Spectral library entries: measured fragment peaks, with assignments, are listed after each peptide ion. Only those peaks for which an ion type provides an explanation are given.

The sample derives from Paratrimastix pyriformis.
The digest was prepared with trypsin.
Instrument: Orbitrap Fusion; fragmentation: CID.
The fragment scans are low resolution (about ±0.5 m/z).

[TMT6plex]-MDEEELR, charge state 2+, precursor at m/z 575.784
175.11	5	y1
271.27	5	y2-17
288.25	59	y2
361.21	4	b1
417.26	11	y3
476.26	35	b2
546.22	12	y4
566.80	17	p-18(2+)
605.24	13	b3
657.27	3	y5-18
675.28	27	y5
676.39	2	y5 isotope
706.33	3	a4
734.34	22	b4
790.30	6	y6
835.37	9	a5
863.42	100	b5
976.46	14	b6
Certainty: 99%

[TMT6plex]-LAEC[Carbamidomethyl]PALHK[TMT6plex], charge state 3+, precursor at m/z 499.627
257.19	55	y2(2+)
313.82	20	y3(2+)
352.13	10	b4(2+)
376.25	71	y1
377.20	9	y1 isotope
397.79	20	y5(2+)
400.82	26	b5(2+)
414.34	7	b2
436.22	20	b6(2+)
477.80	38	y6(2+)
493.62	28	p-18(3+)
513.31	100	y2
514.29	12	y2 isotope
543.25	25	b3
561.34	26	b8(2+)
626.23	30	y3
703.43	65	b4
871.37	39	b6
872.46	10	b6 isotope
984.51	28	b7
985.62	9	b7 isotope
Certainty: 99%

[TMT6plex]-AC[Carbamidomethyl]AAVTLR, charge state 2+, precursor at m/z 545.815
175.17	43	y1
273.27	11	a1
301.26	21	b1
433.35	13	a2
461.19	11	b2
532.33	25	b3
536.89	100	p-18(2+)
603.25	50	b4
630.51	22	y6
674.40	49	a5
702.40	78	b5
785.52	34	b6-18
790.39	46	y7
803.42	72	b6
888.57	11	a7
898.48	24	b7-18
916.49	92	b7
Certainty: 99%